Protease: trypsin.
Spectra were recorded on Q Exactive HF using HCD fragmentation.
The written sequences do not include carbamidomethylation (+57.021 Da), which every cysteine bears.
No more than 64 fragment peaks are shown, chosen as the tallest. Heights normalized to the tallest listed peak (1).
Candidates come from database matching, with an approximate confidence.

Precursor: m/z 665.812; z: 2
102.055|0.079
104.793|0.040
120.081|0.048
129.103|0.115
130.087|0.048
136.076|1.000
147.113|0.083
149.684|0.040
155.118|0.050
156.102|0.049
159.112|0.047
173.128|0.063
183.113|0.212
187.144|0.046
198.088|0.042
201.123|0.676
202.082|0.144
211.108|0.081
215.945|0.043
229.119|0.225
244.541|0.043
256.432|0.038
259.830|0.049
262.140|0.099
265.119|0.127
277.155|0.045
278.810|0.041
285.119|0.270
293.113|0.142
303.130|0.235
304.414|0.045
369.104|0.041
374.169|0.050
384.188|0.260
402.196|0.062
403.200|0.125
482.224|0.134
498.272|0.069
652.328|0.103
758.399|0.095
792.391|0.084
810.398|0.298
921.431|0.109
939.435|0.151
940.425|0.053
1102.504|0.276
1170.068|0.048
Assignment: EVYEGTGLGYDK
Probability: 99%
Molecular formula: C59H87N13O22 | Monoisotopic mass: 1329.6089 Da | Intensity explained: 62% | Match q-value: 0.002 | Peptide ends: one end was not made by the enzyme
Peak labels: 102.055 a1, 129.103 y1-H2O, 130.087 y1-NH3, 136.076 Y immonium, 147.113 y1, 201.123 a2, 211.108 b2-H2O, 229.119 b2, 262.140 y2, 265.119 int. YE-CO, 293.113 int. YE, 374.169 b3-H2O, 482.224 y4, 652.328 y6, 792.391 y8-H2O, 810.398 y8, 921.431 y9-H2O, 939.435 y9, 1102.504 y10